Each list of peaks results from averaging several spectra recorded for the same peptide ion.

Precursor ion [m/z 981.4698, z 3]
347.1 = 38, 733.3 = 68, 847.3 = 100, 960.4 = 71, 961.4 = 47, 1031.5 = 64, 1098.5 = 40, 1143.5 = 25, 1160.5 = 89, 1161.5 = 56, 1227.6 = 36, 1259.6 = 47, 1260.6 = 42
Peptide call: RFGFVTMSTAEEANAAVEALNGTEVGDR
Est. probability: 90%
Matched intensity: 100%
Backbone bonds with an ion: 9 of 27
Stretches of unproven order: R1-A10, E12-A16, G22-V25, G26-R28
Fragment matches:
* 347.1 = y3
* 733.3 = y7
* 847.3 = y8
* 960.4 = y9
* 961.4 = y9 isotope
* 1031.5 = y10
* 1098.5 = b10
* 1143.5 = y11-17
* 1160.5 = y11
* 1161.5 = y11 isotope
* 1227.6 = b11
* 1259.6 = y12
* 1260.6 = y12 isotope

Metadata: Sample species: Zea mays. The fragmentation method was HCD. Fragments were measured at unit resolution, so match them within 0.5 m/z.